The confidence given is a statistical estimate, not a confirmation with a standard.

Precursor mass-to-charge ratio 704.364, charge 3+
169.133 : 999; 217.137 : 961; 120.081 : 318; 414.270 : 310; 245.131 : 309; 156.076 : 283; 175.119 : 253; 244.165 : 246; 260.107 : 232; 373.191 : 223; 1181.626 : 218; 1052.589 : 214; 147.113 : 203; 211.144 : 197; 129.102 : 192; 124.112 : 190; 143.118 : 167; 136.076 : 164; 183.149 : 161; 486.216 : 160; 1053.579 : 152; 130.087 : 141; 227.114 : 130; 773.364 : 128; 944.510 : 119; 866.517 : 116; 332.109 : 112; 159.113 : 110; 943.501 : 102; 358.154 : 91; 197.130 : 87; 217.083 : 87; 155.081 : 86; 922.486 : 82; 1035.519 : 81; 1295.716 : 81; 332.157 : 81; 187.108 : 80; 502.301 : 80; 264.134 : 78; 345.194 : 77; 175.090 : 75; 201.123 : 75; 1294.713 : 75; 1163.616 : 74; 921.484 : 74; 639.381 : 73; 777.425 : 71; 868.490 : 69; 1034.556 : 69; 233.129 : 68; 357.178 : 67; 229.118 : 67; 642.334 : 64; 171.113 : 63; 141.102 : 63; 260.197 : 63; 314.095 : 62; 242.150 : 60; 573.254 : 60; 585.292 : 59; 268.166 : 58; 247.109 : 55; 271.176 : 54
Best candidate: IMAGIDTDIEGEARPQPGLK (secure, 99%)
Monoisotopic mass: 2110.0729 Da
Cleavages seen: 11 of 19
Source protein: Energy-dependent translational throttle protein EttA (ettA, B4EY48)
Location: 51-70
Stretches of unproven order: I1-M2, A3-G4, I5-D8, G11-E12, A13-R14, P15-Q16
Peak annotations:
129.102 y1-H2O
130.087 y1-NH3
147.113 y1
159.113 y3^2
217.137 a2
242.150 internal AGI
245.131 b2
260.107 internal MAG
260.197 y2
268.166 internal PGL
314.095 internal DTD-H2O
332.109 internal DTD
345.194 a4
357.178 internal AGID
373.191 b4
414.270 y4
639.381 y6
866.517 y8
1052.589 y10
1163.616 y11-H2O
1181.626 y11
1294.713 y12
1295.716 y12+i

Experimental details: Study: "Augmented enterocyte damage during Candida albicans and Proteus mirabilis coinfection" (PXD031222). Species in the dataset: Candida albicans and Proteus mirabilis HI4320. Sample conditions: strain: HI4320; medium: KBM cell culture medium; treatment: none (unconditioned medium); time: 5 h. Digestion: trypsin. Tandem mass spectra were obtained on Q Exactive HF.